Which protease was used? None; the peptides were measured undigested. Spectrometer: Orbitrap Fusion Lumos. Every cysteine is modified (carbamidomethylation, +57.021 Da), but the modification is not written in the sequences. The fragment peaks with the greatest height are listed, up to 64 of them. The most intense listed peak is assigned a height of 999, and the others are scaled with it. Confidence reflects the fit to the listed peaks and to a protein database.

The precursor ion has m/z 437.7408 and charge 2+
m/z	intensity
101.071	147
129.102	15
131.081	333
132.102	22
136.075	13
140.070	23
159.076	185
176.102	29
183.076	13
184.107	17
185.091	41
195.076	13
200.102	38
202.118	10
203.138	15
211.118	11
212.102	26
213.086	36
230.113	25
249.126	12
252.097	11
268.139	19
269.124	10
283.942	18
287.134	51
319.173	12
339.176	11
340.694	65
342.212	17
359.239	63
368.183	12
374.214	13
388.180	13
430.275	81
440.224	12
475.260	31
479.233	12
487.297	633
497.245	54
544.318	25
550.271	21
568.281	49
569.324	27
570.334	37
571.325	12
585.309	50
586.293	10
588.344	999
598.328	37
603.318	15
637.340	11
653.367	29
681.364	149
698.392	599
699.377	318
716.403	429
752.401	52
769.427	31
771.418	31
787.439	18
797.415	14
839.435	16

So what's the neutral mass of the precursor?
Using (m/z − 1.00728) × 2, the mass is 873.467 Da.

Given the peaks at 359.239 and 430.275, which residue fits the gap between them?
Measured gap 71.036 versus residue mass 71.037: a match to alanine (A).

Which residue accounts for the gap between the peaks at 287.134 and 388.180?
Delta = 101.046; match: threonine (T) (residue mass 101.048).

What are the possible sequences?
1) SAQTGARAL 0.99

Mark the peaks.
* 101.071 = immonium Q
* 131.081 = a2
* 132.102 = y1
* 159.076 = b2
* 200.102 = int AQ
* 202.118 = int QT-CO
* 203.138 = y2
* 212.102 = int QT-H2O
* 230.113 = int QT
* 269.124 = b3-H2O
* 287.134 = b3
* 342.212 = y3-NH3
* 359.239 = y3
* 388.180 = b4
* 430.275 = y4
* 487.297 = y5
* 570.334 = y6-H2O
* 588.344 = y6
* 698.392 = y7-H2O
* 699.377 = y7-NH3
* 716.403 = y7
* 769.427 = y8-H2O
* 787.439 = y8

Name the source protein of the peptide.
ATP-dependent RNA helicase DDX54 (DDX54, Q8TDD1, Homo sapiens), residues 162 to 170.

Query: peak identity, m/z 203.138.
m/z 203.138 is labelled y2, which refers to the last 2 residues (AL), charge 1+.

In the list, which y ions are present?
y1, y2, y3, y4, y5, y6, y7 and y8.

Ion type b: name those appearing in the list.
b2, b3 and b4.